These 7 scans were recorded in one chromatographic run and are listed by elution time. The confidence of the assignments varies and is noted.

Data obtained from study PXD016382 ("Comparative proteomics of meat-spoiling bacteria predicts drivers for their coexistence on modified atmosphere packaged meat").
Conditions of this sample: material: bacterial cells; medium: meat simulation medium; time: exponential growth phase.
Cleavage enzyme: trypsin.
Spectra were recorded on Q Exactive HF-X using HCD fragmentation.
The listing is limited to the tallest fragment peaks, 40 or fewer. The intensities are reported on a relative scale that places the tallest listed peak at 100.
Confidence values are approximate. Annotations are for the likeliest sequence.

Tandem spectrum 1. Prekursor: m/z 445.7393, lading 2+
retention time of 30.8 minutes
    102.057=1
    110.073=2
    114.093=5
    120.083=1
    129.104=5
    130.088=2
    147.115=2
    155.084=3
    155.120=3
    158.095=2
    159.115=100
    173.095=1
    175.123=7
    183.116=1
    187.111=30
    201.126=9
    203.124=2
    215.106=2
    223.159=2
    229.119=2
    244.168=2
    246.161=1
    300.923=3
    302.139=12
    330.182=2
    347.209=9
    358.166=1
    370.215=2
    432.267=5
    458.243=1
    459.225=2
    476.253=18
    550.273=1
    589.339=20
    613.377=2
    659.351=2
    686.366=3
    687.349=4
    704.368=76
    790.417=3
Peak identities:
102.057: Imm-E
155.084: int(TA-H2O)
158.095: y1-NH3
159.115: a2
173.095: int(TA)
175.123: y1
187.111: b2
215.106: int(VD)
246.161: y2
302.139: b3
330.182: y3-NH3
347.209: y3
358.166: int(DIE)
458.243: y4-H2O
459.225: y4-NH3
476.253: y4
589.339: y5
704.368: y6
Rank 1: SVDIETAR [99%]
Bonds covered: 6 of 7 | Neutral mass: 889.464 Da | Residues whose order the peaks leave open: S1-V2

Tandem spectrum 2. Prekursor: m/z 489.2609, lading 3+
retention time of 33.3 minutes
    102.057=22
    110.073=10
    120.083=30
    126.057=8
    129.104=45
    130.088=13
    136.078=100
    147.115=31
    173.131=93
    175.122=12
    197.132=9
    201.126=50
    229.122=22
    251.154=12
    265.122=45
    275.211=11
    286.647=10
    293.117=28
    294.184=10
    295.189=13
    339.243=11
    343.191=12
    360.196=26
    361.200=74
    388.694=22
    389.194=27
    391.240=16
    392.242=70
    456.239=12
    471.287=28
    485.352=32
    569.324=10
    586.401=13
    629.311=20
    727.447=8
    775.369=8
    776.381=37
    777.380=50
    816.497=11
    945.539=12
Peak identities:
102.057: Imm-E
129.104: y1-H2O
130.088: y1-NH3
136.078: Imm-Y
147.115: y1
265.122: a2
275.211: y2
293.117: b2
339.243: int(PLK)
485.352: y4
586.401: y5
816.497: y7
945.539: y8
Rank 1: YEVEETETPLKK [99%]
Bonds covered: 7 of 11 | Neutral mass: 1464.761 Da | Residues whose order the peaks leave open: Y1-E2, V3-E4, T6-E7, P9-L10

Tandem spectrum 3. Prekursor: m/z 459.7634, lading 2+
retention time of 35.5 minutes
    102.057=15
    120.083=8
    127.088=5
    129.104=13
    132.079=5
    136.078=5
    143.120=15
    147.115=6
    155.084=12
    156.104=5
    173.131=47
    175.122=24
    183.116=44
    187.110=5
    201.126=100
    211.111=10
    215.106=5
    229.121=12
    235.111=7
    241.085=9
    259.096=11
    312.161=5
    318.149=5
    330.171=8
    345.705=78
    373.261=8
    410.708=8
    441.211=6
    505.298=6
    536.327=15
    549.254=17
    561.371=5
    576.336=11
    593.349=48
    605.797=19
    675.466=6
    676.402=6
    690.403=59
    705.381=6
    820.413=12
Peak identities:
102.057: a1
127.088: int(PG-CO)
136.078: Imm-Y
155.084: int(PG)
175.122: y1
201.126: a2
211.111: b2-H2O
229.121: b2
318.149: int(PGY)
345.705: y6^2
373.261: y3
536.327: y4
593.349: y5
690.403: y6
Rank 1: EVPGYVVR [99%]
Bonds covered: 5 of 7 | Neutral mass: 917.512 Da | Residues whose order the peaks leave open: E1-V2
Likely also present: EVEVVDEAAMKR, charge 3, m/z 459.24; its peaks: y4 505.298, y5 576.336, y6 705.381, y7 820.413

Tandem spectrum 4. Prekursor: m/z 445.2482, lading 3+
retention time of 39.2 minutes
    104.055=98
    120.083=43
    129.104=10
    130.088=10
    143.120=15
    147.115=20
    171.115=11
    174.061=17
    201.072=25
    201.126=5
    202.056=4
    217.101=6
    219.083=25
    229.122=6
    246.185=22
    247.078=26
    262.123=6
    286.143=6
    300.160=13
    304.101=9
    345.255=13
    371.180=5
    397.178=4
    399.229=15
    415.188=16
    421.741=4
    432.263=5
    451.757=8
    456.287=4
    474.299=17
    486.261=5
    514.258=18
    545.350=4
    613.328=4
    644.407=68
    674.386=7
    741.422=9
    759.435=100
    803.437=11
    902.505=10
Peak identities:
120.083: Imm-F
262.123: b2
432.263: y3
451.757: y7^2
545.350: y4
674.386: y5
803.437: y6
902.505: y7
Rank 1: FNAVVEEIKER [99%]
Bonds covered: 6 of 10 | Neutral mass: 1332.723 Da | Residues whose order the peaks leave open: F1-N2, A3-V4, K9-R11
Likely also present: MDGIEVVK, charge 2, m/z 445.74; its peaks: y1 147.115, y2 246.185, b2 247.078, b3 304.101, y3 345.255, y4 474.299, y6 644.407, y7 759.435

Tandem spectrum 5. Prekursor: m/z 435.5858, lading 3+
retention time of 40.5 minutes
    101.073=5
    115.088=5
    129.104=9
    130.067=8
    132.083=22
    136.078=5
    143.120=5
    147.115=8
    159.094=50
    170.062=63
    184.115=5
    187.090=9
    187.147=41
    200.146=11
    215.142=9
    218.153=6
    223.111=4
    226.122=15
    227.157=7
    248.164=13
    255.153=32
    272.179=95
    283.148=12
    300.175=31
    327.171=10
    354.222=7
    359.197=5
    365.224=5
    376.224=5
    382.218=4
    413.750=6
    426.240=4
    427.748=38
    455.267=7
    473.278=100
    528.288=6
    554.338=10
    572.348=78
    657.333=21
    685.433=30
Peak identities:
115.088: a2
136.078: Imm-Y
147.115: y1
248.164: y2
300.175: y5^2
Rank 1: AAVSYLTTHLTK [90%]
Bonds covered: 3 of 11 | Neutral mass: 1303.736 Da | Residues whose order the peaks leave open: A1-T7, T8-L10

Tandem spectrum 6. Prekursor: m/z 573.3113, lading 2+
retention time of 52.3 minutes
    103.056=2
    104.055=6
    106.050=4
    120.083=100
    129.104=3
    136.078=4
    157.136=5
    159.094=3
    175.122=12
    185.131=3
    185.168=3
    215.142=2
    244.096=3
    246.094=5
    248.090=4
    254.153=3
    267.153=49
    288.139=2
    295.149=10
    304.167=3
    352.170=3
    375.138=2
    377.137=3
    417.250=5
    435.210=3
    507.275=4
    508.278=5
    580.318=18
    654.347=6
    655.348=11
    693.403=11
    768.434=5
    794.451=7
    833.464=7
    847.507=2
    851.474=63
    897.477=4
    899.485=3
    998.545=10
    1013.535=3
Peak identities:
120.083: Imm-F
136.078: Imm-Y
175.122: y1
215.142: int(TI)
267.153: a2
295.149: b2
304.167: y2
352.170: b3
417.250: y3
435.210: b4-H2O
580.318: y4
693.403: y5
794.451: y6
833.464: y7-H2O
851.474: y7
998.545: y8
Rank 1: FFGTIYIER [99%]
Bonds covered: 8 of 8 | Neutral mass: 1144.608 Da | Residues whose order the peaks leave open: none

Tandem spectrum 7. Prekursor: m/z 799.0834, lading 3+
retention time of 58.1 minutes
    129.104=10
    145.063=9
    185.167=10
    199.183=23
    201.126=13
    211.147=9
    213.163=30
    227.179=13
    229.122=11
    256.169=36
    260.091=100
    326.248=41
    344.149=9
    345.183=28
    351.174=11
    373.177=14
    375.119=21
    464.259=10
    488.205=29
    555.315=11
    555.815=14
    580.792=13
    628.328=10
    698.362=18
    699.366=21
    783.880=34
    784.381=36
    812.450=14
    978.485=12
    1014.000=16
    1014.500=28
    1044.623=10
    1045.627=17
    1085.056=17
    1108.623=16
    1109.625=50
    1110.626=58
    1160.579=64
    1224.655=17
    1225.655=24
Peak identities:
256.169: b3
783.880: y13^2
784.381: y13^2 M+1
978.485: y16^2
1014.000: y17^2
1014.500: y17^2 M+1
Rank 1: AALIAFLEPHFDELSHDSQVR [60%]
Neutral mass: 2394.228 Da